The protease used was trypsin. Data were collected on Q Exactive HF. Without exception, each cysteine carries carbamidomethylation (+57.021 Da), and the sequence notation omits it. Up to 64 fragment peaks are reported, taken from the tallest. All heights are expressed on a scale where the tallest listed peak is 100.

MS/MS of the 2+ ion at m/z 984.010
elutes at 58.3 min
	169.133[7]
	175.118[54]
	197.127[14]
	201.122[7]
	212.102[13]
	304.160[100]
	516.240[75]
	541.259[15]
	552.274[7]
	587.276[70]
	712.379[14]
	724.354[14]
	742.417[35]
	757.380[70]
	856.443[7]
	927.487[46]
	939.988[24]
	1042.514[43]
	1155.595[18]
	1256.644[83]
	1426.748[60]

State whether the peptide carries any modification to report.
No, none to report.

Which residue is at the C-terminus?
R = arginine.

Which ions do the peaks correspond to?
304.160 (y2), 1256.644 (y12), 516.240 (y4), 757.380 (y7), 587.276 (y5), 1426.748 (y14), 175.118 (y1), 927.487 (y9), 1042.514 (y10), 1155.595 (y11), 541.259 (b5), 197.127 (b2), 212.102 (internal PN), 169.133 (a2), 856.443 (y8)

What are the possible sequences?
VPNTEGLTLDAVGLAPDER 99%